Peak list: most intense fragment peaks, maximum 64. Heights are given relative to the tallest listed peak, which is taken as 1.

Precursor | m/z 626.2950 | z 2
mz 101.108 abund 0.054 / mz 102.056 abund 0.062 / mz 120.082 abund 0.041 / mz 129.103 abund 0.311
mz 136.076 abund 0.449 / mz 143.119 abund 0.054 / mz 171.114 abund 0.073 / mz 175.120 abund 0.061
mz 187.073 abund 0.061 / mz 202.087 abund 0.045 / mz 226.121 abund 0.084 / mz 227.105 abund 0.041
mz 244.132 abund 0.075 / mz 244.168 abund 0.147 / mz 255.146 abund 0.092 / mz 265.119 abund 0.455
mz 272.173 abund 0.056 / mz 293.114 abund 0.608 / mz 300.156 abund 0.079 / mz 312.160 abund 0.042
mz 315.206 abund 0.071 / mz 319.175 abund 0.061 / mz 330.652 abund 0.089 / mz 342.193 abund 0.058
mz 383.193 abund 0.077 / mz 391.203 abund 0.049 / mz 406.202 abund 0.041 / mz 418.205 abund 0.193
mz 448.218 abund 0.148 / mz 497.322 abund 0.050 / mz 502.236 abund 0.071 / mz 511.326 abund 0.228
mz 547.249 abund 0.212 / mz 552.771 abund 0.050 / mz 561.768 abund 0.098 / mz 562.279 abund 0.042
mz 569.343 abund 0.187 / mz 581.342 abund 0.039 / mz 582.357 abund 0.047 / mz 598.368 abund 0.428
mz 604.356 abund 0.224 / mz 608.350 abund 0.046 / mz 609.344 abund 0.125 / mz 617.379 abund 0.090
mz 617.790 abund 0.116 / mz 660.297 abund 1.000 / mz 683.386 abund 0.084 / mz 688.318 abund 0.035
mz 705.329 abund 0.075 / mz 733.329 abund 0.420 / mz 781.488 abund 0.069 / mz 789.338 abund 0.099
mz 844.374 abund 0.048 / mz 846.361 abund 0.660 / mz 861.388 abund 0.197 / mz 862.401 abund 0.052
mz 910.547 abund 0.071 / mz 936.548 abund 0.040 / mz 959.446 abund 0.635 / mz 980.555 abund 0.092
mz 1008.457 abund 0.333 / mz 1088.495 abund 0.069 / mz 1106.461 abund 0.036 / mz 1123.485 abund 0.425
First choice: KDFQWEGGRE (confidence 99%)
PTMs: none
Chemical formula: C55H78N16O18
Bonds covered: 7 of 9
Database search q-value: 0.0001
Measured neutral mass: 1250.575 Da
Order taken from the database: G7-R9
Identified fragments: 101.108 = a1, 102.056 = immonium E, 120.082 = immonium F, 226.121 = b2-H2O, 227.105 = b2-NH3, 244.132 = b2, 391.203 = b3, 418.205 = y4, 502.236 = b4-NH3, 547.249 = y5, 552.771 = b9^2, 688.318 = b5-NH3, 733.329 = y6, 861.388 = y7, 1008.457 = y8, 1106.461 = y9-NH3, 1123.485 = y9
Looks chimeric with: YELGEPDESGR/2 at m/z 626.28, with 175.120 = y1, 293.114 = b2, 319.175 = y3, 406.202 = b3, 448.218 = y4, 660.297 = y6, 789.338 = y7, 846.361 = y8, 959.446 = y9, 1088.495 = y10

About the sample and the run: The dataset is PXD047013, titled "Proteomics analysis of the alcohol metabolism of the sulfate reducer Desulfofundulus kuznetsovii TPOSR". organism=Desulfofundulus sp. TPOSR. Enzyme used for proteolysis: trypsin. Mass spectrometer Orbitrap Exploris 480, fragmentation HCD.